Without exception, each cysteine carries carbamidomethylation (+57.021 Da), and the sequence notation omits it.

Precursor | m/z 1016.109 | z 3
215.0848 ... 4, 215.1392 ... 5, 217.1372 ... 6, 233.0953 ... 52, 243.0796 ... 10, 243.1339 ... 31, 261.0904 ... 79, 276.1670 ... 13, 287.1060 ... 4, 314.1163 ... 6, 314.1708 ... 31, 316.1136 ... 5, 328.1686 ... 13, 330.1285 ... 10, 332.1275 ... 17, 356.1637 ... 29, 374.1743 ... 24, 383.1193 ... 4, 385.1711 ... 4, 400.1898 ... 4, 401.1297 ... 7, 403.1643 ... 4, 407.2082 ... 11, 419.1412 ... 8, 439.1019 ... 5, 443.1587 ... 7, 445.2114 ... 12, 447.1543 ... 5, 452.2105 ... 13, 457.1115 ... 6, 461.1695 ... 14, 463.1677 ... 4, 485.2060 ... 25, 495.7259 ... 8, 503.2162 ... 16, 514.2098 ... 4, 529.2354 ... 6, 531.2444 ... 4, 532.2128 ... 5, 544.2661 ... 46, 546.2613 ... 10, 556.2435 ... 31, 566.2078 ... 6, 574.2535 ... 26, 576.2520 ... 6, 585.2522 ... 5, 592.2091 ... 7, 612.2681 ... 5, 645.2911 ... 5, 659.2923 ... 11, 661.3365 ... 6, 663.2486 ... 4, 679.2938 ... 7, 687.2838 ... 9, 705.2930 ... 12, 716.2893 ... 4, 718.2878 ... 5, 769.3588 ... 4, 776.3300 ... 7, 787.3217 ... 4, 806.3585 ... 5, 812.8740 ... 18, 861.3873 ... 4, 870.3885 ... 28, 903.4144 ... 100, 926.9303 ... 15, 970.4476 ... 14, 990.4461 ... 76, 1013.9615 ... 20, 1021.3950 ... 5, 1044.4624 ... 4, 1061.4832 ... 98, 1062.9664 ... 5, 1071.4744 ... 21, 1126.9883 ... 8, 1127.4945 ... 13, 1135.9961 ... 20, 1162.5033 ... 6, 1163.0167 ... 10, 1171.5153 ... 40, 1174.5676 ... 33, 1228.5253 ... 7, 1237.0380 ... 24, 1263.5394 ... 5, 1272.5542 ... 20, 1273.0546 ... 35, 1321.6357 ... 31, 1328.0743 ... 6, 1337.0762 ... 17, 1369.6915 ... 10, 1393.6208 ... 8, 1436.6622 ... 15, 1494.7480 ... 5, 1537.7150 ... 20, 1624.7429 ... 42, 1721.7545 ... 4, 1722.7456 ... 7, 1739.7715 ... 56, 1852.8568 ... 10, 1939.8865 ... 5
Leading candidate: EMIEAMAEDSSLN(deam)STDFIASPFDHMTR
Reliability: firm
Mods: deamidation on N13 | Theoretical neutral mass: 3045.3042 Da | Explained intensity: 87% | Cleavages seen: 24 of 26 | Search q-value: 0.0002 | Organism: Synechocystis sp. | Residues the ladder does not order: E1-M2, T26-R27
Fragment annotation:
* 215.1392 = internal-IE-CO
* 233.0953 = a2
* 243.0796 = b2-H2O
* 243.1339 = internal-IE
* 261.0904 = b2
* 276.1670 = y2
* 314.1163 = internal-EAM-H2O
* 314.1708 = internal-IEA
* 316.1136 = internal-AED
* 332.1275 = internal-EAM
* 356.1637 = b3-H2O
* 374.1743 = b3
* 403.1643 = internal-EAMA
* 407.2082 = y3
* 419.1412 = internal-EDSS
* 445.2114 = internal-MIEA
* 447.1543 = internal-MAED
* 452.2105 = y7^2
* 485.2060 = b4-H2O
* 495.7259 = y8^2
* 503.2162 = b4
* 531.2444 = y9^2
* 544.2661 = y4
* 546.2613 = a5
* 556.2435 = b5-H2O
* 574.2535 = b5
* 659.2923 = y5
* 687.2838 = b6-H2O
* 705.2930 = b6
* 769.3588 = y13^2
* 776.3300 = b7
* 806.3585 = y6
* 812.8740 = y14^2
* 861.3873 = y15-H2O^2
* 870.3885 = y15^2
* 903.4144 = y7
* 926.9303 = y16^2
* 970.4476 = y17^2
* 990.4461 = y8
* 1013.9615 = y18^2
* 1044.4624 = y9-NH3
* 1061.4832 = y9
* 1062.9664 = y19-NH3^2
* 1071.4744 = y19^2
* 1126.9883 = y20-H2O^2
* 1127.4945 = y20-H2O^2 M+1
* 1135.9961 = y20^2
* 1162.5033 = y21-H2O^2
* 1171.5153 = y21^2
* 1174.5676 = y10
* 1228.5253 = y22-NH3^2
* 1237.0380 = y22^2
* 1263.5394 = y23-H2O^2
* 1272.5542 = y23^2
* 1273.0546 = y23^2 M+1
* 1321.6357 = y11
* 1328.0743 = y24-H2O^2
* 1337.0762 = y24^2
* 1393.6208 = y25^2
* 1436.6622 = y12
* 1537.7150 = y13
* 1624.7429 = y14
* 1721.7545 = y15-H2O
* 1722.7456 = y15-NH3
* 1739.7715 = y15
* 1852.8568 = y16
* 1939.8865 = y17

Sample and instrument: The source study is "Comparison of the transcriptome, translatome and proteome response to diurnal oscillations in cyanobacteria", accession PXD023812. Organism of origin: Synechocystis sp. PCC 6803 substr. GT-I. Sample details: strain: PCC 6803 substrain GT-I; material: cells; medium: BG-11; setting: turbidostat photobioreactor, artificial day-night light regime, 7% CO2. Enzyme used for proteolysis: trypsin. Data were collected with HCD fragmentation on Q Exactive HF.